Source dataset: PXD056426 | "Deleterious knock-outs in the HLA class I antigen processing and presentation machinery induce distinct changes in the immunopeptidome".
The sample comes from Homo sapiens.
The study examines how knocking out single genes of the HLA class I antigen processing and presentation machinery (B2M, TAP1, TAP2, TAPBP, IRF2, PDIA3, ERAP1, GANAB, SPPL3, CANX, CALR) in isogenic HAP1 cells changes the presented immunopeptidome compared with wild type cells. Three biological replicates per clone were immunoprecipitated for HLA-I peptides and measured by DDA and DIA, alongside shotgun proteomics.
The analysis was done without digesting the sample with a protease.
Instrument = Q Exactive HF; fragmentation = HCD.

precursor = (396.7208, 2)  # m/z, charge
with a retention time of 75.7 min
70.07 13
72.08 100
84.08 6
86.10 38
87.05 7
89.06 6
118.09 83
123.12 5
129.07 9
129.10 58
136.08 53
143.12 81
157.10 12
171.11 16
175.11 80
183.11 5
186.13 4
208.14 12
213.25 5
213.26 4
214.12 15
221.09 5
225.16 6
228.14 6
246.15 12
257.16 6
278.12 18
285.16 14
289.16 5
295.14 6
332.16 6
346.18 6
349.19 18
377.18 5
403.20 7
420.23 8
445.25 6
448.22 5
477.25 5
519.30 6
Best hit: GLYGGVAGV
Probability: 0.99
Formula: C36H57N9O11; Calculated mass: 791.4178 Da; Intensity explained: 73%; Bonds covered: 5 of 8; Taxon: Homo sapiens; Stretches of unproven order: G1-L2, Y3-G5
Identified fragments: 72.08 [Imm-V]; 86.10 [Imm-L/I]; 118.09 [y1]; 129.07 [internal-AG]; 136.08 [Imm-Y]; 143.12 [a2]; 157.10 [y2-18]; 171.11 [b2]; 175.11 [y2]; 214.12 [internal-GGV]; 221.09 [internal-YG]; 228.14 [y3-18]; 246.15 [y3]; 278.12 [internal-YGG]; 285.16 [internal-GGVA]; 377.18 [internal-YGGV]; 420.23 [a5]; 448.22 [b5]